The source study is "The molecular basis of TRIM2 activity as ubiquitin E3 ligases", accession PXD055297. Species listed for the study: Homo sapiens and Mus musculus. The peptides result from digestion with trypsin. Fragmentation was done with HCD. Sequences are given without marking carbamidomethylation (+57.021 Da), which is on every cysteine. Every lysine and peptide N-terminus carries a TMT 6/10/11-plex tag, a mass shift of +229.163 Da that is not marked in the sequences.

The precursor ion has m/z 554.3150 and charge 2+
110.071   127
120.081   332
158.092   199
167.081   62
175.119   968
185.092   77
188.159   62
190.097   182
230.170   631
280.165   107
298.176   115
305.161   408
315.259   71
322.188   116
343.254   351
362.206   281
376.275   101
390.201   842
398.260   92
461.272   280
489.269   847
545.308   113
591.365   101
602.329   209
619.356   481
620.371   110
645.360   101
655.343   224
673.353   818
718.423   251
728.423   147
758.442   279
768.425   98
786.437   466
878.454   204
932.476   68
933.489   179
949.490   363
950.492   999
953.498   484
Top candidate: CVPSIFR
How sure: 99%
Competing matches: -
PTMs: only the fixed ones
Chemical formula: C47[13C]4H83N12[15N]O12S
Calculated mass: 1106.6109 Da
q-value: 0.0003
Observed mass: 1106.615 Da
Annotation:
110.071   127 none
120.081   332 immonium F
158.092   199 y1-NH3
167.081   62 internal-PS-H2O
175.119   968 y1
185.092   77 internal-PS
188.159   62 none
190.097   182 none
230.170   631 whole tag
280.165   107 internal-PSI-H2O
298.176   115 internal-PSI
305.161   408 y2-NH3
315.259   71 none
322.188   116 y2
343.254   351 none
362.206   281 a1
376.275   101 none
390.201   842 b1
398.260   92 none
461.272   280 a2
489.269   847 b2
545.308   113 parent-H2O^2
591.365   101 none
602.329   209 y5-NH3
619.356   481 y5
620.371   110 none
645.360   101 a4
655.343   224 b4-H2O
673.353   818 b4
718.423   251 y6
728.423   147 none
758.442   279 a5
768.425   98 b5-H2O
786.437   466 b5
878.454   204 none
932.476   68 none
933.489   179 none
949.490   363 none
950.492   999 none
953.498   484 none